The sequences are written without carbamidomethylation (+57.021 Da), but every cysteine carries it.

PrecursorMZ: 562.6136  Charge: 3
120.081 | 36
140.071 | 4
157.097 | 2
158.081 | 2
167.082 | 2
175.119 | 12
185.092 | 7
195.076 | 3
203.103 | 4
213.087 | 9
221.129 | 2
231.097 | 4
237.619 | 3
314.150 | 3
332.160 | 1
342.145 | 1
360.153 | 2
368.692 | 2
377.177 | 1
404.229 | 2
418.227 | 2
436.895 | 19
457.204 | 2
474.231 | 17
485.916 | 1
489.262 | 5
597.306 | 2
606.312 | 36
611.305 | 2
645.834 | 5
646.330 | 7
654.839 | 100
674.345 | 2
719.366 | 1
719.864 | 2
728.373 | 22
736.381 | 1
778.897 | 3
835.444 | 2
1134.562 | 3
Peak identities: y11 2+ at 654.84, imm F at 120.08, y10 2+ at 606.31, y12 2+ at 728.37, y11 3+ at 436.90, y4 at 474.23, y1 at 175.12, b2-H2O at 213.09, internal PS at 185.09, b11-H2O 2+ at 646.33, y11-H2O 2+ at 645.83, y8 2+ at 489.26, a2 at 203.10, b2 at 231.10, internal FPS-H2O at 314.15, y13 2+ at 778.90, y4 2+ at 237.62, b3-H2O at 360.15, internal PS-CO at 157.10, b4-H2O at 457.20, y6 at 674.35, internal PS-H2O at 167.08, y12-NH3 2+ at 719.86, y10-H2O 2+ at 597.31, y12 3+ at 485.92, y12-H2O 2+ at 719.37, internal FPS at 332.16, internal PSFFRT at 736.38, y3 at 377.18
Candidate: ETFPSFFRTVPSDR (confidence 99%)
Calculated monoisotopic mass: 1684.8209 Da
Precursor error: -1.2 ppm
Cleavages seen: 9 of 13

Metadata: Recorded for this sample: run type: standard. Which fragmentation method? HCD. Source: synthetic peptides.